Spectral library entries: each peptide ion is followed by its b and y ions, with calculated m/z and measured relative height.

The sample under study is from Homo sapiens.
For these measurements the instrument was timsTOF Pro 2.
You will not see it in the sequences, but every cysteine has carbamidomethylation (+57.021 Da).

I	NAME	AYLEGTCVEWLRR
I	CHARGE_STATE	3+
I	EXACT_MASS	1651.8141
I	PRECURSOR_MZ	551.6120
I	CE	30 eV
Ion m/z, Abundance, label
235.108, 35, b2
348.192, 23, b3
509.766, 31, y7 2+
588.801, 72, y9 2+
630.383, 19, y4
635.304, 30, b6
653.322, 80, y10 2+
709.864, 100, y11 2+
791.396, 33, y12 2+

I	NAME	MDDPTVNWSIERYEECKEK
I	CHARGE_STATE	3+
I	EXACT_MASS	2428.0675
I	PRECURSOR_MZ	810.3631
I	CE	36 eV
Ion m/z, Abundance, label
247.075, 53, b2
362.102, 57, b3
560.202, 43, b5
564.281, 37, y4
571.269, 100, y8 2+
659.271, 36, b6
693.324, 50, y5
735.848, 44, y11 2+
804.362, 31, b13 2+
822.366, 15, y6
885.909, 85, y13 2+
935.444, 34, y14 2+
985.967, 47, y15 2+
1034.494, 92, y16 2+
1092.007, 43, y17 2+
1149.521, 55, y18 2+

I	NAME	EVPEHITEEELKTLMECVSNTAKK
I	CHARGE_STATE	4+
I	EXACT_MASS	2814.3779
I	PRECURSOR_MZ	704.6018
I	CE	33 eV
Ion m/z, Abundance, label
229.118, 100, b2
518.758, 51, y9 2+
561.336, 53, y5
584.278, 42, y10 2+
648.367, 60, y6
691.344, 88, y12 2+
705.357, 58, b6
747.436, 51, y7
811.934, 28, y14 2+
890.445, 53, b15 2+
907.467, 21, y8
935.447, 37, b8
954.967, 28, b16 2+
1005.498, 31, y17 2+
1034.982, 29, b17 2+
1167.550, 5, y10
1181.093, 34, y20 2+
1245.614, 24, y21 2+
1271.096, 46, b22 2+
1381.681, 35, y12

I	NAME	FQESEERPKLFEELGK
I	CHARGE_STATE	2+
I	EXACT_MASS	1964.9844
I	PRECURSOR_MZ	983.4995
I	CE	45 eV
Ion m/z, Abundance, label
317.218, 100, y3
405.177, 22, b3
446.261, 57, y4
722.372, 68, y6
835.456, 9, y7
1131.543, 27, b9
1391.695, 50, b11

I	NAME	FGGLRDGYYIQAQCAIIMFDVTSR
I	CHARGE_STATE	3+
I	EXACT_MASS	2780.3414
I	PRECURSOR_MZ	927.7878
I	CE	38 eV
Ion m/z, Abundance, label
262.151, 25, y2
363.199, 19, y3
375.203, 15, b4
462.267, 16, y4
484.747, 45, y8 2+
515.243, 19, b9 2+
541.289, 24, y9 2+
571.785, 29, b10 2+
577.294, 41, y5
635.814, 45, b11 2+
646.331, 16, b6
656.823, 18, y11 2+
671.333, 29, b12 2+
703.352, 14, b7
720.852, 26, y12 2+
724.362, 100, y6
735.362, 16, b13 2+
756.371, 16, y13 2+
815.378, 35, b14 2+
820.400, 16, y14 2+
850.896, 40, b15 2+
855.403, 28, y7
866.416, 48, b8
876.942, 21, y15 2+
907.438, 68, b16 2+
958.474, 16, y16 2+
963.980, 21, b17 2+
968.487, 82, y8
1029.479, 27, b9
1029.500, 34, b18 2+
1081.571, 30, y9
1103.035, 20, b19 2+
1142.563, 38, b10
1152.608, 21, y10
1160.548, 15, b20 2+
1260.606, 22, b22 2+
1260.622, 22, y21 2+
1270.621, 11, b11
1312.639, 36, y11
1341.659, 18, b12
1440.697, 16, y12
1469.717, 17, b13
1511.734, 8, y13
1629.748, 14, b14
1639.793, 8, y14

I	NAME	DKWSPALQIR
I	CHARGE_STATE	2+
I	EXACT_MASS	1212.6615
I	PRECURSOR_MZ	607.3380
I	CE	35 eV
Ion m/z, Abundance, label
244.129, 31, b2
416.262, 8, y3
430.208, 31, b3
517.241, 12, b4
529.346, 16, y4
600.383, 8, y5
614.293, 28, b5
685.330, 14, b6
697.436, 36, y6
784.468, 100, y7
798.414, 14, b7
970.547, 51, y8

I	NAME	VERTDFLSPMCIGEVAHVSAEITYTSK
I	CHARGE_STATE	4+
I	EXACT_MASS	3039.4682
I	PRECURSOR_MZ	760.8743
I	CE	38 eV
Ion m/z, Abundance, label
234.145, 54, y2
474.743, 43, b8 2+
498.256, 40, y4
523.269, 29, b9 2+
599.304, 13, y5
601.294, 22, b5
618.317, 61, y11 2+
703.370, 17, y13 2+
712.388, 37, y6
748.362, 43, b6
796.402, 78, y15 2+
841.430, 26, y7
852.944, 48, y16 2+
861.446, 14, b7
912.467, 27, y8
932.959, 44, y17 2+
948.479, 100, b8
998.479, 44, y18 2+
999.499, 32, y9
1047.006, 37, y19 2+
1090.522, 38, y20 2+
1098.568, 26, y10
1147.064, 53, y21 2+
1176.572, 6, b10
1235.627, 29, y11
1306.664, 22, y12
1336.602, 31, b11

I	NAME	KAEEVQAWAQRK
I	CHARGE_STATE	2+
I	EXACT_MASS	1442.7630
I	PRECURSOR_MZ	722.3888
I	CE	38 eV
Ion m/z, Abundance, label
431.272, 100, y3
458.225, 56, b4
502.310, 90, y4
685.352, 88, b6
688.389, 91, y5
759.426, 78, y6
887.485, 90, y7
986.553, 12, y8
1013.505, 51, b9
1115.596, 71, y9
1244.638, 67, y10